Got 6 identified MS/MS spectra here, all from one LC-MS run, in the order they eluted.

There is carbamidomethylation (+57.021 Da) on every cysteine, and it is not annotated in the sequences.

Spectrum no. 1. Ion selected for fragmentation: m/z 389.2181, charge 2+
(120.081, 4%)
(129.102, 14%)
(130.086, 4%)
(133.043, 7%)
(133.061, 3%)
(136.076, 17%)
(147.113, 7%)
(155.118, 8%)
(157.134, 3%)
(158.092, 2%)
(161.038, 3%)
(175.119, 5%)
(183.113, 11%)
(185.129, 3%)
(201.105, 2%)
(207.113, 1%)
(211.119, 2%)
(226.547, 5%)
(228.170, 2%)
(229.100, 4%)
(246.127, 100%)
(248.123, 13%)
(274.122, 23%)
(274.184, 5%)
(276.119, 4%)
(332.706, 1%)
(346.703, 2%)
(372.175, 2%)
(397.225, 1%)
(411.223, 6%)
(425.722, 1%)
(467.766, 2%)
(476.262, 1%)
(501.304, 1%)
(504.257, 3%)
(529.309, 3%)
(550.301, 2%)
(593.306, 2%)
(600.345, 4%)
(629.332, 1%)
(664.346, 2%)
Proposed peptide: IASM[Oxidation]IAR (0.90)
Cleavages seen: 3 of 6
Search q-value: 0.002
Taxon: Fervidobacterium pennivorans
Precursor neutral mass: 776.422 Da
Residues whose order the peaks leave open: S3-A6
Peaks accounted for:
- 157.134: a(2)
- 158.092: y(1)-NH3
- 175.119: y(1)
- 185.129: b(2)
- 529.309: y(5)-CH4SO
- 593.306: y(5)
- 600.345: y(6)-CH4SO
- 664.346: y(6)

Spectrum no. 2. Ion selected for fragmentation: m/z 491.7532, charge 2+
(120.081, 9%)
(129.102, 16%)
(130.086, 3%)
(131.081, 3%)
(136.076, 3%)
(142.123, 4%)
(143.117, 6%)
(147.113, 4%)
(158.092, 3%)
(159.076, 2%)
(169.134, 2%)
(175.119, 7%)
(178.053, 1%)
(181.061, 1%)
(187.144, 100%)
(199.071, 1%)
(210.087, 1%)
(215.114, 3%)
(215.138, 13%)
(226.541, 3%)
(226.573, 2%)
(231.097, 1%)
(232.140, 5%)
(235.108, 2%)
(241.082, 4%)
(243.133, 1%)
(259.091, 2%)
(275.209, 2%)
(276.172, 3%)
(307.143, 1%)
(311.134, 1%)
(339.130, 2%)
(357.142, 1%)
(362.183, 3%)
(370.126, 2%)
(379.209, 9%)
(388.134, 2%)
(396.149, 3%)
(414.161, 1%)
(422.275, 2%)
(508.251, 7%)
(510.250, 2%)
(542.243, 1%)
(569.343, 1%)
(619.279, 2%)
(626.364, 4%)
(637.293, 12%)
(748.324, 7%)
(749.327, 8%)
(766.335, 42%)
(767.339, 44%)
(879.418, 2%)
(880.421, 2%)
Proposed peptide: [Gln->pyro-Glu]-QSGTGFFKK (0.90)
Cleavages seen: 6 of 8
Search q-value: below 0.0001
Taxon: Fervidobacterium pennivorans
Precursor neutral mass: 981.492 Da
Residues whose order the peaks leave open: Q1-S2, G3-T4
Peaks accounted for:
- 120.081: Imm-F
- 129.102: y(1)-H2O
- 130.086: y(1)-NH3
- 147.113: y(1)
- 181.061: b(2)-H2O
- 199.071: b(2)
- 275.209: y(2)
- 339.130: b(4)-H2O
- 357.142: b(4)
- 396.149: b(5)-H2O
- 414.161: b(5)
- 422.275: y(3)
- 569.343: y(4)
- 626.364: y(5)

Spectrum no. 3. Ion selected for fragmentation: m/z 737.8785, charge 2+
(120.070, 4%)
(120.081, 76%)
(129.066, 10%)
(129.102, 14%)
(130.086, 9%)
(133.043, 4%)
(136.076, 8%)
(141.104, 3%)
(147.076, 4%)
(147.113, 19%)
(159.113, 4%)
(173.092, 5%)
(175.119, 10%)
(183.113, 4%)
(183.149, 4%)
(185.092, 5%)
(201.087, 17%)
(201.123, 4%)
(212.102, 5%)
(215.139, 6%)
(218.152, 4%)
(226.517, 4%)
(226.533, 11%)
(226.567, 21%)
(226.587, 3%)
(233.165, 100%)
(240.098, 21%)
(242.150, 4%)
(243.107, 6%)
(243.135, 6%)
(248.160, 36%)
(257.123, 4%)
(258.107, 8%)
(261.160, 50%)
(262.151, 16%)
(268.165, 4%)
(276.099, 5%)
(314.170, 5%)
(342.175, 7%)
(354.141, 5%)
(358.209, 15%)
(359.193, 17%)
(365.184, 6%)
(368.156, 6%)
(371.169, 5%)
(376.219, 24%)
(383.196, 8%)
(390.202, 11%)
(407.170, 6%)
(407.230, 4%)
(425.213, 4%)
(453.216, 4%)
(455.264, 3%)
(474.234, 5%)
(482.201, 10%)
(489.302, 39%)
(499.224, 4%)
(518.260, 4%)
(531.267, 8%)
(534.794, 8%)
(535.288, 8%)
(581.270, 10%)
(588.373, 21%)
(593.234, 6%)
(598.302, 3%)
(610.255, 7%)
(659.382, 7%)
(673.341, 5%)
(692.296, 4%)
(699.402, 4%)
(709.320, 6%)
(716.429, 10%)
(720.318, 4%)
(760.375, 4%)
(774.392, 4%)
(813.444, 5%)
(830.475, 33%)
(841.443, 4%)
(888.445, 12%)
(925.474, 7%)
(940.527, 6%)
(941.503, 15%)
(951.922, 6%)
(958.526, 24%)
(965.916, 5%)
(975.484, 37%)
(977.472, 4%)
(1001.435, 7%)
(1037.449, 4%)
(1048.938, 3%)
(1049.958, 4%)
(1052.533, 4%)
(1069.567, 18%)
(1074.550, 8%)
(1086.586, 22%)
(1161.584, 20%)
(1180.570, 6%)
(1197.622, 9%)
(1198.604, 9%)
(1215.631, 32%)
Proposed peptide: EAISVSNDTLAQAR (0.90)
Cleavages seen: 7 of 13
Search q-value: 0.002
Taxon: Fervidobacterium pennivorans
Precursor neutral mass: 1473.742 Da
Residues whose order the peaks leave open: E1-A2, N7-D8, T9-A13
Peaks accounted for:
- 173.092: a(2)
- 175.119: y(1)
- 201.087: b(2)
- 314.170: b(3)
- 383.196: b(4)-H2O
- 659.382: y(6)
- 888.445: y(8)
- 975.484: y(9)
- 1074.550: y(10)
- 1161.584: y(11)
Probably mixed in: FLEQQNQVLQTK/2 at m/z 738.40, with y(1) 147.113, y(2) 248.160, b(2) 261.160, y(3) 376.219, b(3) 390.202, y(4) 489.302, b(4) 518.260, y(5) 588.373, y(6) 716.429, y(7) 830.475, y(8) 958.526, y(9) 1086.586, y(10) 1215.631

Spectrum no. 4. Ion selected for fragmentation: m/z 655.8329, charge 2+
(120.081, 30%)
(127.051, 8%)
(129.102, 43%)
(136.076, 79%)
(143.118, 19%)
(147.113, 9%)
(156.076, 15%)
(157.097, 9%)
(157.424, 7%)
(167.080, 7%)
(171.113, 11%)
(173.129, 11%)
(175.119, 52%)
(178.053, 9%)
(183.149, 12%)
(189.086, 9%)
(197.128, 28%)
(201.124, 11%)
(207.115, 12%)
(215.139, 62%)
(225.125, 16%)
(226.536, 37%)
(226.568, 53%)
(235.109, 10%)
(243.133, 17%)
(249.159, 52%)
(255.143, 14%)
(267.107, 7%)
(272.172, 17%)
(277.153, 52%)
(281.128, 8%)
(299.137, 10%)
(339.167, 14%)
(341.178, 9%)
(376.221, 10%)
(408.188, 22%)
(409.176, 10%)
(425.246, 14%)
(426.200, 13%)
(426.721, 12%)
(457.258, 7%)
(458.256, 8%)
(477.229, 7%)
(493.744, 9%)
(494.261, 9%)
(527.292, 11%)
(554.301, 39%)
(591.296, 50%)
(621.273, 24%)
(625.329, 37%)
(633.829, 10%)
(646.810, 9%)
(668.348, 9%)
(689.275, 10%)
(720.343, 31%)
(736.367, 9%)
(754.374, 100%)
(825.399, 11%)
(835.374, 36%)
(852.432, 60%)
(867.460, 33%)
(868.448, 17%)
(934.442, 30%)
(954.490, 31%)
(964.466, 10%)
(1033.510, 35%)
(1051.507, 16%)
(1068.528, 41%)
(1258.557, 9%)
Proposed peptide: ELNSLETSYVR (0.99)
Cleavages seen: 6 of 10
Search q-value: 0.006
Taxon: Fervidobacterium pennivorans
Precursor neutral mass: 1309.651 Da
Residues whose order the peaks leave open: E1-L2, T7-V10
Peaks accounted for:
- 136.076: Imm-Y
- 175.119: y(1)
- 215.139: a(2)
- 225.125: b(2)-H2O
- 243.133: b(2)
- 339.167: b(3)-H2O
- 426.200: b(4)-H2O
- 625.329: y(5)
- 736.367: y(6)-H2O
- 754.374: y(6)
- 867.460: y(7)
- 954.490: y(8)
- 1051.507: y(9)-NH3
- 1068.528: y(9)

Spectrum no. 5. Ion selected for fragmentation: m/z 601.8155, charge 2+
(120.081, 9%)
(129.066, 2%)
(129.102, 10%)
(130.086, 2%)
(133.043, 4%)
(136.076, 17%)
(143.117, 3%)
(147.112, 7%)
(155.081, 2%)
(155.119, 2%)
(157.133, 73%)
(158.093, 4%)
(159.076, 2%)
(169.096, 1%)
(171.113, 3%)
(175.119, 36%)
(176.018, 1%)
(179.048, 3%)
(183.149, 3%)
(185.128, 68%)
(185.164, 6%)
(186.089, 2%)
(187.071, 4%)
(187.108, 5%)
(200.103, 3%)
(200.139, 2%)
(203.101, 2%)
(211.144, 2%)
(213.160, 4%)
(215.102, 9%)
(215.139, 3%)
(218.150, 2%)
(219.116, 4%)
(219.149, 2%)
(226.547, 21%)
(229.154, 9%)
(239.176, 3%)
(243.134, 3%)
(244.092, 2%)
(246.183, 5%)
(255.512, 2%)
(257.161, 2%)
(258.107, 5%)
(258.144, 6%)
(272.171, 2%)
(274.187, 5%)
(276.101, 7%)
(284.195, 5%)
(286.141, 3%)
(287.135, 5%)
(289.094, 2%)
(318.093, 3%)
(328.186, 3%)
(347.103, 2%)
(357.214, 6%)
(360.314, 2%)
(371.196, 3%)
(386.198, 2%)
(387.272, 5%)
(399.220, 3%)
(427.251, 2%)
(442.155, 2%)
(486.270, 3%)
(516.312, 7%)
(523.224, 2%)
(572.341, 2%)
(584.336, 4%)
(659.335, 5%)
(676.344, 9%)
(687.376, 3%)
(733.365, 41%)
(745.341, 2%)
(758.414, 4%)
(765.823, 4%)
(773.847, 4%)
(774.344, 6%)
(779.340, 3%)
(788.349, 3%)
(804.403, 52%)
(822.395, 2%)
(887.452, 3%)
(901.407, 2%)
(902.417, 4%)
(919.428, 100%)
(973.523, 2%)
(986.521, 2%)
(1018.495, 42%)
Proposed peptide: ALVDAGCEIVR (0.99)
Cleavages seen: 9 of 10
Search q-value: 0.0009
Taxon: Fervidobacterium pennivorans
Precursor neutral mass: 1201.616 Da
Residues whose order the peaks leave open: A1-L2
Peaks accounted for:
- 129.066: int AG
- 133.043: Imm-C(cam)
- 157.133: a(2)
- 158.093: y(1)-NH3
- 159.076: int DA-CO
- 175.119: y(1)
- 185.128: b(2)
- 185.164: int LV-CO
- 187.071: int DA
- 187.108: int VD-CO
- 213.160: int LV
- 215.102: int VD
- 215.139: int EI-CO
- 243.134: int EI
- 244.092: int DAG
- 257.161: y(2)-NH3
- 274.187: y(2)
- 284.195: b(3)
- 286.141: int VDA
- 289.094: int AGC
- 328.186: int LVD
- 347.103: int GCE
- 387.272: y(3)
- 399.220: b(4)
- 516.312: y(4)
- 676.344: y(5)
- 733.365: y(6)
- 804.403: y(7)
- 919.428: y(8)
- 1018.495: y(9)

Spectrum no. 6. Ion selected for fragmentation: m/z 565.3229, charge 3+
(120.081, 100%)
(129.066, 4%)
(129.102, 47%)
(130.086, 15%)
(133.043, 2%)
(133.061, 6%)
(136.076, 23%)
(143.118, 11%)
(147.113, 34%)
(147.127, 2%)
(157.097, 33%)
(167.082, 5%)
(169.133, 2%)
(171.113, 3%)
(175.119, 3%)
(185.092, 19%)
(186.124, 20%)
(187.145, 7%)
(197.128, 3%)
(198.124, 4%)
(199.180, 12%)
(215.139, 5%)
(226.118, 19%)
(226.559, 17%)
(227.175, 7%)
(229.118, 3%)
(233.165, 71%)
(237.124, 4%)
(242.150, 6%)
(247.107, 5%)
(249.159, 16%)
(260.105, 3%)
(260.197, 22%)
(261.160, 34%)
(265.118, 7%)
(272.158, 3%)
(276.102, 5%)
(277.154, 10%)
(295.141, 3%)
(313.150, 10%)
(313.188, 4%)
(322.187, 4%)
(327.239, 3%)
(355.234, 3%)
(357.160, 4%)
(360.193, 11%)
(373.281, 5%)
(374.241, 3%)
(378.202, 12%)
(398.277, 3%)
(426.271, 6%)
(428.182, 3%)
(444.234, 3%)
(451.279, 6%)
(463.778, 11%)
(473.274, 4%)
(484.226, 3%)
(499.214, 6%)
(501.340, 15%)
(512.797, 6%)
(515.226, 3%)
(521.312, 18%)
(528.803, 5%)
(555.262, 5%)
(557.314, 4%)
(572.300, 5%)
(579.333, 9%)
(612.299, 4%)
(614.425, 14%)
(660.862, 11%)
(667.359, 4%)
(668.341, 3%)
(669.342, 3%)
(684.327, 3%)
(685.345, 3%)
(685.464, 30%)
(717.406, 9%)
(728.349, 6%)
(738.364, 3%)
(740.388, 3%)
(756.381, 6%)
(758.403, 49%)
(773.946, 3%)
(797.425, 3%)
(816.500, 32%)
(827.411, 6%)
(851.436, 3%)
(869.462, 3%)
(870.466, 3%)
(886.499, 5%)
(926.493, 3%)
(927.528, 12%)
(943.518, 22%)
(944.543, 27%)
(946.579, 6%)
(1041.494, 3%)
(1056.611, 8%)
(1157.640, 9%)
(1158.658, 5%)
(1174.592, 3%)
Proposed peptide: FLLYTLGKPSNEALK (0.99)
Cleavages seen: 10 of 14
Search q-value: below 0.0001
Taxon: Fervidobacterium pennivorans
Precursor neutral mass: 1692.947 Da
Residues whose order the peaks leave open: P9-A13
Peaks accounted for:
- 120.081: Imm-F
- 129.102: y(1)-H2O
- 130.086: y(1)-NH3
- 136.076: Imm-Y
- 143.118: int LG-CO
- 147.113: y(1)
- 171.113: int LG
- 186.124: int GK
- 187.145: int TL-CO
- 197.128: int TL-H2O
- 199.180: int LL-CO
- 215.139: int TL
- 227.175: int LL
- 233.165: a(2)
- 237.124: int YT-CO
- 247.107: int YT-H2O
- 249.159: int LY-CO
- 260.197: y(2)
- 261.160: b(2)
- 265.118: int YT
- 272.158: int TLG
- 277.154: int LY
- 313.188: int KPS
- 360.193: int LYT-H2O
- 374.241: b(3)
- 378.202: int LYT
- 499.214: int PSNEA
- 528.803: y(10)(2+)
- 579.333: y(11)(2+)
- 612.299: int PSNEAL
- 660.862: y(12)(2+)
- 717.406: y(13)(2+)
- 740.388: y(7)-H2O
- 758.403: y(7)
- 773.946: y(14)(2+)
- 869.462: y(8)-NH3
- 870.466: y(8)-NH3+i
- 886.499: y(8)
- 926.493: y(9)-NH3
- 943.518: y(9)
- 1056.611: y(10)
- 1157.640: y(11)
Probably mixed in: SPQMALGAIIK/2 at m/z 564.83, with b(2) 185.092, b(3) 313.150, y(3) 373.281, y(5) 501.340, b(5) 515.226, y(6) 614.425, y(7) 685.464, y(8) 816.500

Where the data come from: The sample is from Fervidobacterium pennivorans DSM 9078. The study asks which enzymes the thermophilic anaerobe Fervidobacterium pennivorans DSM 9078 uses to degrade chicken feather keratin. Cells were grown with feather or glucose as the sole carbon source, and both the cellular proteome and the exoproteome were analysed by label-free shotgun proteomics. The sample: strain: DSM 9078; genome: CP003260. Protease: trypsin. Instrument of acquisition: Orbitrap Exploris 480.